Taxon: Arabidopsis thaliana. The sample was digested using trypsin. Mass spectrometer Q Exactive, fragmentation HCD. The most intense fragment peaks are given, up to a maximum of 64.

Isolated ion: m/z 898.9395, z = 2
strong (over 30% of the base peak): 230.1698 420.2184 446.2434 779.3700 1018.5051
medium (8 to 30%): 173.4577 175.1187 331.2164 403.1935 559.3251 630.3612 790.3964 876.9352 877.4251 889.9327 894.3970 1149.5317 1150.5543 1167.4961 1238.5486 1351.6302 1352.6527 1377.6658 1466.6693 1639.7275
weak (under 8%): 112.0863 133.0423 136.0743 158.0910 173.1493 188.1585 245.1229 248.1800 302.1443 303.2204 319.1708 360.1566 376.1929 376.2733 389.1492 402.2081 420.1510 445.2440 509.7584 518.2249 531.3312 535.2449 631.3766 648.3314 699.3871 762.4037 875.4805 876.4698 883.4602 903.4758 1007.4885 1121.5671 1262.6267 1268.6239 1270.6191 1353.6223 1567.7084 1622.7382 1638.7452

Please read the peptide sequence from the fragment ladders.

The 2+ precursor at m/z 898.9395 corresponds to a neutral mass of 1795.864 Da.

Starting from water plus a proton (19.018), the y series reads from the C-terminus:
y1 175.1187: +156.1009 = R
y3 319.1708: +144.0521 = a gap consistent with G + S
y4 420.2184: +101.0476 = T
y5 535.2449: +115.0265 = D
y6 648.3314: +113.0865 = L/I
y7 779.3700: +131.0386 = M
y8 894.3970: +115.0270 = D
y9 1007.4885: +113.0915 = L/I
y11 1238.5486: +231.0601 = a gap consistent with A + C(+57.02)
y12 1351.6302: +113.0816 = L/I
y13 1466.6693: +115.0391 = D
The whole peptide (MH+) lies 330.20 above the last y ion, matching T with the terminal +229.16

In the b series, reading runs from the N-terminus and begins at a proton (1.007):
b1 331.2164: +330.2091 = T with the terminal +229.16
b2 446.2434: +115.0270 = D
b3 559.3251: +113.0817 = L/I
b4 630.3612: +71.0361 = A
b5 790.3964: +160.0352 = C(+57.02)
b6 903.4758: +113.0794 = L/I
b7 1018.5051: +115.0293 = D
b8 1149.5317: +131.0266 = M
b9 1262.6267: +113.0950 = L/I
b10 1377.6658: +115.0391 = D

Sequence with mass gaps: [TMT6plex]-TDLAC[Carbamidomethyl]LDMLDT[144.0521]R. Mass does not tell L from I, so L stands for either.

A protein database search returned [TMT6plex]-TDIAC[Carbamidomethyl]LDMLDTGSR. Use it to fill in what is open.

144.0521: GS, 144.053 by calculation
Peptide mass: 1795.865 Da (calculated).

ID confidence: secure, 99%
Assignments:
420.2184: y(4)
446.2434: b(2)
779.3700: y(7)
1018.5051: b(7)
230.1698: whole tag
1377.6658: b(10)
630.3612: b(4)
1351.6302: y(12)
559.3251: b(3)
1238.5486: y(11)
790.3964: b(5)
889.9327: p-H2O++
1149.5317: b(8)
175.1187: y(1)
1167.4961: y(10)
1466.6693: y(13)
894.3970: y(8)
403.1935: y(4)-NH3
331.2164: b(1)
1262.6267: b(9)
1007.4885: y(9)
535.2449: y(5)
903.4758: b(6)
531.3312: a(3)
303.2204: a(1)
648.3314: y(6)
302.1443: y(3)-NH3
319.1708: y(3)
158.0910: y(1)-NH3
1622.7382: b(13)
518.2249: y(5)-NH3
402.2081: y(4)-H2O
389.1492: int(C[Carbamidomethyl]LD)
762.4037: a(5)
112.0863: imm R-NH3
875.4805: a(6)
133.0423: imm C(cam)
245.1229: y(2)-NH3
360.1566: int(LDM)